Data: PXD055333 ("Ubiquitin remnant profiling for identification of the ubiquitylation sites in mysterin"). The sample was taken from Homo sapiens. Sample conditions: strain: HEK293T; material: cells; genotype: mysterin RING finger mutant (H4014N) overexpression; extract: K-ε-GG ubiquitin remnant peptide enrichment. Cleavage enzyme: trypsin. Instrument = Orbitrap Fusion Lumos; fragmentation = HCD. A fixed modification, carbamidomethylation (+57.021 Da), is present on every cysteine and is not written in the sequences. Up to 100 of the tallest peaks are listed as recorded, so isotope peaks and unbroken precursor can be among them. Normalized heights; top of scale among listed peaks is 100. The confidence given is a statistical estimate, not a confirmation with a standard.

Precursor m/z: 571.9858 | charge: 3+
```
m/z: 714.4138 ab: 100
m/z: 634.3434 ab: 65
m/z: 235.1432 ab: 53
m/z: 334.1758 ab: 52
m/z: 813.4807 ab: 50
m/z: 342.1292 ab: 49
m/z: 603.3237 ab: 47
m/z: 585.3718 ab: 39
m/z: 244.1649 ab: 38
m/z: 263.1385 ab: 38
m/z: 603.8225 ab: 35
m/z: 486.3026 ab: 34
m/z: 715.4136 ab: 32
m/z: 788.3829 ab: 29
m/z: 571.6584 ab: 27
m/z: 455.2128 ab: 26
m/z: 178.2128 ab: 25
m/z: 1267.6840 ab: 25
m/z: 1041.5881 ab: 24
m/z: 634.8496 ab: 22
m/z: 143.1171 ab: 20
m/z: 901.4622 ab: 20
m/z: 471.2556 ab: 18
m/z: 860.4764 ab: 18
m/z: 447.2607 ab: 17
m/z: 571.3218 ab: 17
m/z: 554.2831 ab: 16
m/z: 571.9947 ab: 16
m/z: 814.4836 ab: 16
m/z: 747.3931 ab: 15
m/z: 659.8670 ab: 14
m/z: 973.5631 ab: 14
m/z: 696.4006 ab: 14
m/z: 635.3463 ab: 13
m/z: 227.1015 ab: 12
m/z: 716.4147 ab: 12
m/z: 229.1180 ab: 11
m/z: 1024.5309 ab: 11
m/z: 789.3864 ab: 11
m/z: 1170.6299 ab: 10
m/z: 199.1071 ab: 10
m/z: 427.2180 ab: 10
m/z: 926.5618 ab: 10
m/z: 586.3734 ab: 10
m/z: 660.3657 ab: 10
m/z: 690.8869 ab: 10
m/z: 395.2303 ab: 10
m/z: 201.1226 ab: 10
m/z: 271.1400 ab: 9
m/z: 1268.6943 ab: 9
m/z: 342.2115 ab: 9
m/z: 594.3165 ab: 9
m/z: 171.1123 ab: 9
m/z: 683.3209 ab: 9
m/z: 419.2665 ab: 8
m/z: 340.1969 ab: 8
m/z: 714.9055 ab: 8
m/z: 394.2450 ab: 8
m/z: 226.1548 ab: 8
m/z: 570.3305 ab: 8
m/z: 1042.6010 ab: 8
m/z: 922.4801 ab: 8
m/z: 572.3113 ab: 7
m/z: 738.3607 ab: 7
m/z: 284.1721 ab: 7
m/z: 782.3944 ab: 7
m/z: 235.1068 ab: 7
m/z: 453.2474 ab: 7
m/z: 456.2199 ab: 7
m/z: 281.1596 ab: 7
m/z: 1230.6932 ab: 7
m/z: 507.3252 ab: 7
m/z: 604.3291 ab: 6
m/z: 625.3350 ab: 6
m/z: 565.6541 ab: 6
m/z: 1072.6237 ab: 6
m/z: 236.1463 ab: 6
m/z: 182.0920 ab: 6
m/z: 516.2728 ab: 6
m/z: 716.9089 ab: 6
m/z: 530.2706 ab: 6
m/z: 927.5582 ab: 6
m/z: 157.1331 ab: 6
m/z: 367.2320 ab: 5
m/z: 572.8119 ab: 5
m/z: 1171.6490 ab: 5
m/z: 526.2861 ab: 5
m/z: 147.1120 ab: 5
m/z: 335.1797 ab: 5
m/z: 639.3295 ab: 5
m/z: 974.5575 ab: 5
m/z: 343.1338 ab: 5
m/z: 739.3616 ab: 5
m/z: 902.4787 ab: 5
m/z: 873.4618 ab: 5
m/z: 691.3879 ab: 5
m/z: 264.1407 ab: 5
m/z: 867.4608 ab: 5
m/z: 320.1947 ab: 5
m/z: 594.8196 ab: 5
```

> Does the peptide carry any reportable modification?
Yes; a diglycine remnant of ubiquitin on K12.

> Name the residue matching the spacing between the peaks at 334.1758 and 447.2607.
gap=113.0849; residue=leucine or isoleucine (L/I); residue mass=113.0841

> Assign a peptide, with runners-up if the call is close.
VYALPEDLVEVK(gg)PK (confidence 99%)

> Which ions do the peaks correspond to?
{"714.41": "y5+", "634.34": "y10++", "235.14": "a2+", "334.18": "b3+", "813.48": "y6+", "342.13": "int(PED)", "585.37": "y4+", "244.16": "y2+", "263.14": "b2+", "486.30": "y3+", "715.41": "y5+ isotope", "788.38": "b7+", "455.21": "int(LPED)", "1267.68": "y10+", "1041.59": "y8+", "634.85": "y10++ isotope", "901.46": "b8+", "471.26": "int(EVK(gg))", "447.26": "b4+", "554.28": "int(PEDLV)", "814.48": "y6+ isotope", "696.40": "y5-H2O+", "635.35": "y10++ 2nd isotope", "227.10": "int(PE)", "716.41": "y5+ 2nd isotope", "229.12": "int(DL)", "789.39": "b7+ isotope", "1170.63": "y9+", "199.11": "int(PE-CO)", "926.56": "y7+", "586.37": "y4+ isotope", "690.89": "y11++", "201.12": "int(DL-CO)", "1268.69": "y10+ isotope", "342.21": "int(VK(gg))", "683.32": "int(PEDLVE)", "419.27": "a4+", "340.20": "int(K(gg)P)", "226.15": "y2-H2O+", "235.11": "int(YA)", "453.25": "int(EVK(gg)-H2O)", "456.22": "int(LPED) isotope", "625.34": "y10-H2O++", "236.15": "a2+ isotope", "927.56": "y7+ isotope", "147.11": "y1+", "335.18": "b3+ isotope", "343.13": "int(PED) isotope", "691.39": "y11++ isotope", "264.14": "b2+ isotope"}

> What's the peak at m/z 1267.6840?
The m/z 1267.6840 peak is y10+, meaning the last 10 residues (PEDLVEVKPK), charge 1+.

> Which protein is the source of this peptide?
Plastin-3 (PLS3, P13797), residues 600 to 613.

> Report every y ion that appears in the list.
y1, y2, y3, y4, y5, y6, y7, y8, y9, y10 and y11.

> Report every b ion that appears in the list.
b2, b3, b4, b7 and b8.